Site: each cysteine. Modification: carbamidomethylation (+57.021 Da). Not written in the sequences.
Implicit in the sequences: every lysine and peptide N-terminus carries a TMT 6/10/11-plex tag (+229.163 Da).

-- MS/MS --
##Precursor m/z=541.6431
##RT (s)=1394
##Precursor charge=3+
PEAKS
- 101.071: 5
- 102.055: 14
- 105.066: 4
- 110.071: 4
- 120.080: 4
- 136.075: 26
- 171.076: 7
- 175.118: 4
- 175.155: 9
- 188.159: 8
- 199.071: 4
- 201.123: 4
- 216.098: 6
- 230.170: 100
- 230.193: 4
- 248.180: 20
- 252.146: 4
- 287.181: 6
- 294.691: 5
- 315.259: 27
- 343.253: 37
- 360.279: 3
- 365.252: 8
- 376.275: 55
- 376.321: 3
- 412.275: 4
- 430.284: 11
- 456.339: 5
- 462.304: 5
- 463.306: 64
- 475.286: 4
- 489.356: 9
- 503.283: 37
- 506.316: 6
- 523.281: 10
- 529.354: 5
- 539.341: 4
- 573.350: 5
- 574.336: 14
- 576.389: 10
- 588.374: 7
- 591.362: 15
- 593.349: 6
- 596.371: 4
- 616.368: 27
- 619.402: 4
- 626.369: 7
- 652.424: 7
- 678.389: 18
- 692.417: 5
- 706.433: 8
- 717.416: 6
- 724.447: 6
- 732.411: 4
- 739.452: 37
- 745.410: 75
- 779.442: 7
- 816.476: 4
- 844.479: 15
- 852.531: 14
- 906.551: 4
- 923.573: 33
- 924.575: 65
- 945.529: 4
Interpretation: LCIEVTSQSK
Conf.: near certain
Monoisotopic mass: 1621.9115 Da; Precursor error: -2.5 ppm; Matched intensity: 58%; Bonds covered: 9 of 9; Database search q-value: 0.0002; Precursor neutral mass: 1621.907 Da
Annotation: imm. Q at 101.071; imm. E at 102.055; internal-VT at 201.123; internal-SQ at 216.098; intact tag at 230.170; y3-18^2 at 287.181; a1 at 315.259; b1 at 343.253; y1 at 376.275; y2 at 463.306; a2 at 475.286; b2 at 503.283; y3-18 at 573.350; y3-17 at 574.336; a3 at 588.374; y3 at 591.362; b3 at 616.368; y4 at 678.389; a4 at 717.416; b4 at 745.410; y5 at 779.442; b5 at 844.479; b6 at 945.529

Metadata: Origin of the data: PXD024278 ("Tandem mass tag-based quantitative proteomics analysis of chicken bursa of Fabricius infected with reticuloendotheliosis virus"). The sample derives from Gallus gallus. Sample details: strain: specific-pathogen-free chicken; material: bursa of Fabricius; fraction: 5. Peptides were produced with trypsin as the protease. Mass spectrometer Q Exactive Plus, fragmentation HCD.